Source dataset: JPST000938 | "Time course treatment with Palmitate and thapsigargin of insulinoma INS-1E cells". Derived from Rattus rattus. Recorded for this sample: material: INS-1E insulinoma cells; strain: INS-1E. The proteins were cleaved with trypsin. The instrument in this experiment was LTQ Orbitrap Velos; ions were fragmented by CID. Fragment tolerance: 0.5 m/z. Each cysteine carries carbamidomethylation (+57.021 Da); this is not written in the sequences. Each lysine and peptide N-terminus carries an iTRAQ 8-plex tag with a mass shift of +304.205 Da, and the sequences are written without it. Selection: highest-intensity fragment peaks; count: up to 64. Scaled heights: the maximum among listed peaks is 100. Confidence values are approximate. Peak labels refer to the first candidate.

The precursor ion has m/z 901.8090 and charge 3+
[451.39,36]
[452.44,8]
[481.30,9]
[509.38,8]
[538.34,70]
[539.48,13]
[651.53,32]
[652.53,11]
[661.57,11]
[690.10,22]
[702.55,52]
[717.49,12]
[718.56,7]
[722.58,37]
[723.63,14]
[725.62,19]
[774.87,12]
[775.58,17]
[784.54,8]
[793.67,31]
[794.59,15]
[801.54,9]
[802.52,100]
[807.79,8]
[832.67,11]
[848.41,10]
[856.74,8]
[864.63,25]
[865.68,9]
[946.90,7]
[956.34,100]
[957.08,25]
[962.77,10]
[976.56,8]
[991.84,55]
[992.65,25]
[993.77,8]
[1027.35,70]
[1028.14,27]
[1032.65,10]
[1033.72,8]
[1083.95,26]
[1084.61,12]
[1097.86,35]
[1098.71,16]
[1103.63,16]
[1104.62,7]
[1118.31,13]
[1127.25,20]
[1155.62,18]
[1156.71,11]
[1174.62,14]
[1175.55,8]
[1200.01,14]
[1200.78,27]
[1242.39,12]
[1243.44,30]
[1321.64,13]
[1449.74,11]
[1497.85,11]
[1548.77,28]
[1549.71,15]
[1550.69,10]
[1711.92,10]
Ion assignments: y1 +K = 451.39, y2 +S = 538.34, y3 +L = 651.53, y4 +A = 722.58, y5 +A = 793.67, y6 +A = 864.63, y7 +Q = 992.65, y8 +Y = 1155.62, b4 = 717.49, b6^2 +DE = 481.30, b7 +A = 1032.65, b8 +A = 1103.63, b9 +A = 1174.62, b10 +M(+15.99) = 1321.64, b10^2 = 661.57, b11^2 +G = 690.10, b12 +A = 1449.74, b12^2 = 725.62, b13 +V = 1548.77, b13^2 = 774.87, b14 +Y = 1711.92, b14^2 = 856.74, b16^2 +QA = 956.34, b17^2 +A = 991.84, b18^2 +A = 1027.35, b19^2 +L = 1083.95, b20^2 +S = 1127.25, b16-H2O^2 = 946.90, b20-H2O^2 = 1118.31, y1 isotope = 452.44, y2 isotope = 539.48, y3 isotope = 652.53, y4 isotope = 723.63, y5 isotope = 794.59, y6 isotope = 865.68, y7 isotope = 993.77, b7 isotope = 1033.72, b8 isotope = 1104.62, y8 isotope = 1156.71, b9 isotope = 1175.55, b13 isotope = 1549.71
Potential peptides:
* NINADEAAAM(+15.99)GAVYQAAALSK, 99%
Modifications: oxidation on M10
Calculated monoisotopic mass: 2702.4159 Da
Error: -4.0 ppm
Bond coverage: 16 of 20
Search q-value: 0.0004
Protein match: Hypoxia up-regulated protein 1 (Hyou1, Q63617)
Location: 408-428